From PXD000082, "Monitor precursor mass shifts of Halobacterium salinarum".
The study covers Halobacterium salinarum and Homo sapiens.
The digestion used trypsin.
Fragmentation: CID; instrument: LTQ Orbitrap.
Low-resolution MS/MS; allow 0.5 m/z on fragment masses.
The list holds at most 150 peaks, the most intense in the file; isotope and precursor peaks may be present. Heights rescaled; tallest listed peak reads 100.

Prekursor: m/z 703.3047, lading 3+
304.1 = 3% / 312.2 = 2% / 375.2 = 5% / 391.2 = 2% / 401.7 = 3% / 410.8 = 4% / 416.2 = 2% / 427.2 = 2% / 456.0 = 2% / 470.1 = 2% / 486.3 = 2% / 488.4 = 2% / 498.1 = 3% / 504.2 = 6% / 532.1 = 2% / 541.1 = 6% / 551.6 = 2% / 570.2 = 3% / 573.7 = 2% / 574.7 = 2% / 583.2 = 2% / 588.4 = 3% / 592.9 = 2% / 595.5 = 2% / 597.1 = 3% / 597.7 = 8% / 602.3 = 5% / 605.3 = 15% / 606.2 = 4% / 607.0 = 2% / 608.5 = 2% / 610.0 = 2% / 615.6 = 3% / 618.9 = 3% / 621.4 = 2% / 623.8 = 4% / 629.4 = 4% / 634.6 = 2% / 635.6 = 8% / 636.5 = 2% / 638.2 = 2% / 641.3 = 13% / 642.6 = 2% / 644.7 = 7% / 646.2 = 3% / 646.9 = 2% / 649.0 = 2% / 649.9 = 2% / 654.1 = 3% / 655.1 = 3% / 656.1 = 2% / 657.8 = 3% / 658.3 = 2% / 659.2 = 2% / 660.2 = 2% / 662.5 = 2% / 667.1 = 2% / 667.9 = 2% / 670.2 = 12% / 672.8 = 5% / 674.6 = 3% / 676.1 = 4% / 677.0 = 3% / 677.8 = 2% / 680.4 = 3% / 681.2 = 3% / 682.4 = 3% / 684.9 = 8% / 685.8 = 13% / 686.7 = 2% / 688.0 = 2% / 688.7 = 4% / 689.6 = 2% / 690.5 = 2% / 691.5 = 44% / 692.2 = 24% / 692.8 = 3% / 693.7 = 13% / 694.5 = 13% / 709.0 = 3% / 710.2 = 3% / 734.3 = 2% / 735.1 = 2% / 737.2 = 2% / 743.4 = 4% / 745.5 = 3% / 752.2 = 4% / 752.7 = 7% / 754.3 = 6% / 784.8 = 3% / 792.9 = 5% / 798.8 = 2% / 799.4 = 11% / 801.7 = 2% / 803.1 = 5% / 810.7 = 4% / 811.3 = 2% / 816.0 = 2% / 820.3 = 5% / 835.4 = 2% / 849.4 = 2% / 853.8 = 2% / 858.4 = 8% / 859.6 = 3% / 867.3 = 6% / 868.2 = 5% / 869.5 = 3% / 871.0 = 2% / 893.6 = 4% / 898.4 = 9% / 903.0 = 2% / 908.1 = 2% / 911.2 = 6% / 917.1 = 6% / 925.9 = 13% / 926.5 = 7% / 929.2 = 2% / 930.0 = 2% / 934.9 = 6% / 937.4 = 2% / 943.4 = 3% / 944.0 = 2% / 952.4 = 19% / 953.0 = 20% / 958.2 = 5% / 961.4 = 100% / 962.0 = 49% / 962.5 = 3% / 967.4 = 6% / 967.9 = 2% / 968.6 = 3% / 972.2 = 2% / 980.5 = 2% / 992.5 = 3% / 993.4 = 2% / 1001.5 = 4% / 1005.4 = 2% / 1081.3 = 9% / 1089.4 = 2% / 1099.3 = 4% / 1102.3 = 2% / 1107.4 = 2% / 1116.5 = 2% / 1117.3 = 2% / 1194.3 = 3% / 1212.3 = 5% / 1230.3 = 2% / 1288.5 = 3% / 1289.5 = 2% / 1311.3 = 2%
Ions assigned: 304.1: y2+ +ER, 375.2: y3+ +A, 504.2: y4+ +E, 605.3: y5+ +T, 692.2: y6+ +S, 820.3: y7+ +Q, 992.5: y9+ +GD, 925.9: y16++, 961.4: y17++ +A, 641.3: y17+++, 1001.5: b9+, 1288.5: b12+ +DGD, 952.4: y17-H2O++, 606.2: y5+ iso1, 993.4: y9+ iso1, 1289.5: b12+ iso1
Match: SVADDLRDEDGDQSTEAER
Estimated probability: 99%
Modifications: none
Precursor error: -0.7 ppm
Explained intensity: 28%
Backbone bonds with an ion: 10 of 18
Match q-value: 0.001
From protein: Uncharacterized protein (VNG_1130H, Q9HQJ8)
Location: 15-33
Organism: Halobacterium salinarum
Order taken from the database: S1-V2, D4-E9, G11-D12, E18-R19